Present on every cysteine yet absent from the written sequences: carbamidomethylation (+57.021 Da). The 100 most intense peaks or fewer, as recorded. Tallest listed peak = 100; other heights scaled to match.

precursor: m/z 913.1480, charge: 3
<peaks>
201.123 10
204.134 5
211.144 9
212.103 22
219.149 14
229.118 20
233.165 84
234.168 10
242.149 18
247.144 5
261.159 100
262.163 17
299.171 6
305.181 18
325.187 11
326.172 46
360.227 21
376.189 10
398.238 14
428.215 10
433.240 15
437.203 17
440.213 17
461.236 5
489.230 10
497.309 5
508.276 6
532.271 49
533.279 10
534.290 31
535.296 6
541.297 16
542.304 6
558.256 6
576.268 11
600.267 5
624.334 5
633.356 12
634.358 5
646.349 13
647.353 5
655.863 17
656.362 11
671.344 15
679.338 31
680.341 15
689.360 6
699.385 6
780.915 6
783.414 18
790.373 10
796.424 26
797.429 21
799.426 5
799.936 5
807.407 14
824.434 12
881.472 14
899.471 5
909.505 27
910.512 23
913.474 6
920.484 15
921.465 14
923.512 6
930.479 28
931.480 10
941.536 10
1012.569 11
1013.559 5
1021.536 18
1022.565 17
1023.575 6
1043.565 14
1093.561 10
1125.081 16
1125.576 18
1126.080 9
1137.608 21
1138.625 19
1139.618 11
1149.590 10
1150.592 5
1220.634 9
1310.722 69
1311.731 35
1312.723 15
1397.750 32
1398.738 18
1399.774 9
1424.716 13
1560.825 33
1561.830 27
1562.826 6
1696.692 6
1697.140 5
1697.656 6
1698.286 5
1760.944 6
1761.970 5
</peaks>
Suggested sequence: LFVEPLDYSIYSPGLIFHNNITGK
Conf.: very strong, 99%
Other possibilities: none in contention
Molecular formula: C130H193N29O36 | Explained intensity: 53% | Bond coverage: 13 of 23 | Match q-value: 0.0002
Identified fragments: 204.134 y2, 305.181 y3, 646.349 y6, 783.414 y7, 930.479 y8, 1043.565 y9, 1310.722 y12, 655.863 y12^2, 1397.750 y13, 699.385 y13^2, 1560.825 y14, 780.915 y14^2, 1760.944 y16, 1125.081 y20^2, 261.159 b2, 360.227 b3, 201.123 y4-17^2, 1138.625 y10-18, 796.424 b7-18, 233.165 a2, 211.144 int(PL), 219.149 int(FV-28), 229.118 int(VE), 247.144 int(FV), 326.172 int(VEP), 376.189 int(FVE), 461.236 int(IYSP), 576.268 int(PLDYS), 234.168 a2+i, 262.163 b2+i, 647.353 y6+i, 656.362 y12^2+i, 797.429 b7-18+i, 931.480 y8+i, 1125.576 y20^2+i, 1126.080 y20^2+2i, 1311.731 y12+i, 1561.830 y14+i, 1562.826 y14+2i

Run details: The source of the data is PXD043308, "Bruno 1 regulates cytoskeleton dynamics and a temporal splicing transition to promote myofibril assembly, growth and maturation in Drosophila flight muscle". The sample comes from Drosophila melanogaster. Sample details: material: flight muscle. The protease used was trypsin. Instrument used: Q Exactive HF. Fragmentation used: HCD.